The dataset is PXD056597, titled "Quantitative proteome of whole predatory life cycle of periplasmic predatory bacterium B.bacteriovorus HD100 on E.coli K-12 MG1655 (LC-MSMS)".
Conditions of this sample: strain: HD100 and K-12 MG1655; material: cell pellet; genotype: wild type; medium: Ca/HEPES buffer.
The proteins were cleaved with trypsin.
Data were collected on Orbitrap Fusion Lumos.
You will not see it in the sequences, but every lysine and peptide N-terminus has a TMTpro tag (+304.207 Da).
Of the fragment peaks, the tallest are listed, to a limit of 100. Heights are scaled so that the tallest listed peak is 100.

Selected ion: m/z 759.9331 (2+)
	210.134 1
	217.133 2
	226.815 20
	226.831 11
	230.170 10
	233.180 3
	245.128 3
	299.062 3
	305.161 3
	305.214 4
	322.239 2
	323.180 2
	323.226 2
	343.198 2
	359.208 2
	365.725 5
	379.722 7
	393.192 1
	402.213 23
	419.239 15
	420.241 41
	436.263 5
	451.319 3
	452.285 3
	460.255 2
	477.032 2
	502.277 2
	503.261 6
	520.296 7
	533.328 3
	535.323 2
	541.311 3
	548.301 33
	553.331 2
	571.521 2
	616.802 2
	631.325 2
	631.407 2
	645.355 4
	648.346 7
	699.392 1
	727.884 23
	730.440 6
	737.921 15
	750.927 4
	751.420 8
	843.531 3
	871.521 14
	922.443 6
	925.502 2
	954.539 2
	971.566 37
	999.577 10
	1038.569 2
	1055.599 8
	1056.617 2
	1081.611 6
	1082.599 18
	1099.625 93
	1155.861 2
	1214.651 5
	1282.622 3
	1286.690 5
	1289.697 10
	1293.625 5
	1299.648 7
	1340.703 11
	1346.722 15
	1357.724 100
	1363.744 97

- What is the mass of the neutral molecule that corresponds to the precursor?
  1517.852 Da, the result of (m/z minus 1.00728) times 2.

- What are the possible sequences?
  DQPILQTPFR [0.99]

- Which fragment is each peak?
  [(217.13, "PF-CO internal"), (245.13, "PF internal"), (305.16, "y2-NH3"), (305.21, "tag ion"), (343.20, "LQT internal"), (402.21, "y3-NH3"), (419.24, "y3"), (420.24, "b1"), (452.29, "QPIL internal"), (502.28, "y4-H2O"), (503.26, "y4-NH3"), (541.31, "y9-H2O²⁺"), (548.30, "b2"), (553.33, "PILQT internal"), (631.33, "y5-NH3"), (645.36, "b3"), (648.35, "y5"), (750.93, "precursor-H2O²⁺"), (751.42, "precursor-NH3²⁺"), (843.53, "a5"), (871.52, "b5"), (954.54, "y8-NH3"), (971.57, "y8"), (999.58, "b6"), (1081.61, "y9-H2O"), (1099.63, "y9")]

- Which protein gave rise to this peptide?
  Tryptophan 2,3-dioxygenase (kynA, Q6MM37), residues 267 to 276.